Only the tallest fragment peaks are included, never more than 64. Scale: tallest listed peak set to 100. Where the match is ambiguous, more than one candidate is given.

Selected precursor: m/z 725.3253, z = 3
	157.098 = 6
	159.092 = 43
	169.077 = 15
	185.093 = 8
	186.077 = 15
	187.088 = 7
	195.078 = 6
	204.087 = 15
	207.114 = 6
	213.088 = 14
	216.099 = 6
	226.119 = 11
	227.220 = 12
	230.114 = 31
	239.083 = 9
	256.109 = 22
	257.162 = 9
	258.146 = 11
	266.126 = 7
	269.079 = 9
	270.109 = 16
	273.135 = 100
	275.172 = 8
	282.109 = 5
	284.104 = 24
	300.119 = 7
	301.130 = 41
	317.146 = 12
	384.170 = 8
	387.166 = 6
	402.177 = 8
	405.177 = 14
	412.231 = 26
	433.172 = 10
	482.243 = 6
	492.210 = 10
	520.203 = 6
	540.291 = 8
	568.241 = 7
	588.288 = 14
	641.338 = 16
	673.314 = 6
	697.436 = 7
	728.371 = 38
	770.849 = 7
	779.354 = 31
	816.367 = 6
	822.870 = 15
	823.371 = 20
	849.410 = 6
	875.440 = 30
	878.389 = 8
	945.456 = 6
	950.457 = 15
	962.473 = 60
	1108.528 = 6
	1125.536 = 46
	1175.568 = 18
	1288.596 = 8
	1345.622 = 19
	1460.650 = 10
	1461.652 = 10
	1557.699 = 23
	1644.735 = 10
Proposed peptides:
#1 NWTQSPDGYYSFSTQHQK | confident, 99%
Elemental formula: C97H132N26O32 | Theoretical neutral mass: 2172.9501 Da | Error: +1.8 ppm | Intensity explained: 75% | Cleavages seen: 15 of 17 | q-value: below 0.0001 | Precursor neutral mass: 2172.954 Da
Ion assignments: 275.172 y2; 412.231 y3; 540.291 y4; 641.338 y5; 728.371 y6; 875.440 y7; 962.473 y8; 1125.536 y9; 1288.596 y10; 1345.622 y11; 673.314 y11++; 1460.650 y12; 1557.699 y13; 779.354 y13++; 1644.735 y14; 822.870 y14++; 301.130 b2; 402.177 b3; 257.162 y2-H2O; 258.146 y2-NH3; 770.849 y13-NH3++; 878.389 y15-NH3++; 284.104 b2-NH3; 384.170 b3-H2O; 273.135 a2; 157.098 SP-CO internal; 185.093 SP internal; 213.088 PD internal; 216.099 QS internal; 230.114 TQ internal; 266.126 QH internal; 270.109 PDG internal; 282.109 SPD-H2O internal; 300.119 SPD internal; 317.146 TQS internal; 433.172 PDGY internal; 159.092 imm. W; 823.371 y14++ M+1; 1461.652 y12 M+1

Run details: The sample was taken from Danio rerio. The enzyme used for digestion was trypsin. Tandem mass spectra were obtained by HCD.